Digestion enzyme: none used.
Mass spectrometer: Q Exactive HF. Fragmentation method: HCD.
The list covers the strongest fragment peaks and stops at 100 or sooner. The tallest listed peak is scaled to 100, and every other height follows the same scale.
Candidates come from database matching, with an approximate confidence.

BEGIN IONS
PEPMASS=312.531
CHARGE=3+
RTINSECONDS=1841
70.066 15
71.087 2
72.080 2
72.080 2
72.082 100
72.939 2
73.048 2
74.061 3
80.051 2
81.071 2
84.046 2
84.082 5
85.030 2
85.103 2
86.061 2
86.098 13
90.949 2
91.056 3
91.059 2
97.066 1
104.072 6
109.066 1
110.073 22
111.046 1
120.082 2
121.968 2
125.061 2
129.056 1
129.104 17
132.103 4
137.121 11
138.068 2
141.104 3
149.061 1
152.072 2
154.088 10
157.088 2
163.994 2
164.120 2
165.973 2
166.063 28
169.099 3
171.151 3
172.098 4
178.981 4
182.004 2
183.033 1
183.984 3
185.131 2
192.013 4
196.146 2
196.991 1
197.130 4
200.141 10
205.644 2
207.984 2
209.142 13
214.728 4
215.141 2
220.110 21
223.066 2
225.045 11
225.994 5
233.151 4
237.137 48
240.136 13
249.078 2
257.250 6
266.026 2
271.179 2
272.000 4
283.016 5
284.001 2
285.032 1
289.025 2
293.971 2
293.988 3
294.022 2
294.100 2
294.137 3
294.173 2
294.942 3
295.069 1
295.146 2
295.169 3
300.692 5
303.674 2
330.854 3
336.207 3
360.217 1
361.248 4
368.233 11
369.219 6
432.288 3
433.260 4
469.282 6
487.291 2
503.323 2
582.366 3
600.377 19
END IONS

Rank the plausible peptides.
{"VVHPAAKTL": 0.99}

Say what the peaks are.
132.103: y1; 233.151: y2; 361.248: y3; 432.288: y4; 503.323: y5; 600.377: y6; 300.692: y6++; 369.219: y7++; 336.207: b3; 433.260: b4; 215.141: y2-H2O; 582.366: y6-H2O; 360.217: y7-H2O++; 171.151: a2; 70.066: P immonium; 72.080: V immonium; 74.061: T immonium; 84.082: K-NH3 immonium; 86.098: L/I immonium; 110.073: H immonium

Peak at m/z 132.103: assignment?
You are looking at y1 at m/z 132.103, which corresponds to the last residue (L), charge 1+.

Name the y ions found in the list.
y1, y2, y3, y4, y5, y6 and y7.

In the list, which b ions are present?
b3 and b4.